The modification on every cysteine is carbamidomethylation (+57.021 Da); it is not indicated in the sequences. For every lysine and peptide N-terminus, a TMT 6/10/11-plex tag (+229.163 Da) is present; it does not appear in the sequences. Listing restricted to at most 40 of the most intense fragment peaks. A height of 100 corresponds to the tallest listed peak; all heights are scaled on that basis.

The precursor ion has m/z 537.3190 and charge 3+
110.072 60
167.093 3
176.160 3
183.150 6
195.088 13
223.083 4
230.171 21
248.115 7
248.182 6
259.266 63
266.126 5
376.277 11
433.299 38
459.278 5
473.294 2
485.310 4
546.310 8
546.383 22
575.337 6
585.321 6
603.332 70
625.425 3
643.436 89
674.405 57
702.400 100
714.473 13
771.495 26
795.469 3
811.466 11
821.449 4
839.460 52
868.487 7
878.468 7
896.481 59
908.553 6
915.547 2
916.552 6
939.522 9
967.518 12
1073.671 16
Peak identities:
376.277	y1
433.299	y2
546.383	y3
643.436	y4
714.473	y5
771.495	y6
908.553	y7
459.278	b3
546.310	b4
603.332	b5
702.400	b6
839.460	b7
896.481	b8
967.518	b9
625.425	y4-H2O
585.321	b5-H2O
821.449	b7-H2O
878.468	b8-H2O
575.337	a5
674.405	a6
811.466	a7
868.487	a8
939.522	a9
167.093	internal-HG-CO
195.088	internal-HG
266.126	internal-HGA
110.072	imm(H)
230.171	tag ion
Top candidate: AGTSGVHGAPLGK
P(correct): 99%
PTMs: only the fixed ones
Chemical formula: C65[13C]8H122N18[15N]2O20
Precursor mass error: -0.1 ppm
Share of listed intensity explained: 86%
Observed mass: 1608.935 Da
Stretches of unproven order: A1-T3

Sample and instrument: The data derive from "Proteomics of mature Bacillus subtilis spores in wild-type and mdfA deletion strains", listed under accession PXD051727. The analysed material came from Bacillus subtilis PY79. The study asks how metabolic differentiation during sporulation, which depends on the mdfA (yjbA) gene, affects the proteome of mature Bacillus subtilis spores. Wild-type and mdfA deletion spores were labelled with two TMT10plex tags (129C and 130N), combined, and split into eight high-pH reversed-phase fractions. The sample: strain: PY79; material: mature spores; extract: high pH reversed-phase peptide fraction; fraction: 6. Proteolysis was carried out with trypsin. Measured on Orbitrap Fusion.